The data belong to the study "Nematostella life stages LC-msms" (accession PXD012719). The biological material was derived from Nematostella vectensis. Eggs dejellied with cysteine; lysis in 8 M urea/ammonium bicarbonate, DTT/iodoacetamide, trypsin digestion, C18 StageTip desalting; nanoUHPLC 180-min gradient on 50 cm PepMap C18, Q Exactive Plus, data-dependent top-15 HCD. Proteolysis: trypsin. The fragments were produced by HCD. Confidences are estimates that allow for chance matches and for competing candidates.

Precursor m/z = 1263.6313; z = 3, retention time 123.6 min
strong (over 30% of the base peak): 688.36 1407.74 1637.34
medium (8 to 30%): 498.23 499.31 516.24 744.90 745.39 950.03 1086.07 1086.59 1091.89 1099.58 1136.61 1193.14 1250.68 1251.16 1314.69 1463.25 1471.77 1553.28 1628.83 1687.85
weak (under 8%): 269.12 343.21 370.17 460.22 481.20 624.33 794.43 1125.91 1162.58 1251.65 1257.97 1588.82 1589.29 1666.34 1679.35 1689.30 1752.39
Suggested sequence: AGSAQTPAYQWQDITGNTPLTVIGANASFTIDRPAR 90%
Molecular formula: C166H258N48O54
Precursor error: -5.2 ppm
Explained intensity: 80%
Bond coverage: 18 of 35
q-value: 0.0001
Measured neutral mass: 3787.872 Da
Order not fixed by the main ion series: A1-Q5, G16-T18, P19-T21, G24-A25, N26-D32, P34-R36
Identified fragments: 269.12: b4-H2O; 343.21: y3; 370.17: int GNTP; 460.22: int PAYQ; 498.23: b6-H2O; 499.31: y4; 516.24: b6; 624.33: y11^2; 688.36: y13^2; 744.90: y14^2; 794.43: y15^2; 950.03: y18^2; 1086.07: y21^2; 1136.61: y22^2; 1193.14: y23^2; 1250.68: y24^2; 1257.97: p-NH3^3; 1314.69: y25^2; 1407.74: y26^2; 1463.25: y27-NH3^2; 1471.77: y27^2; 1553.28: y28^2; 1588.82: y29^2; 1628.83: y30-NH3^2; 1637.34: y30^2; 1679.35: y31-NH3^2; 1687.85: y31^2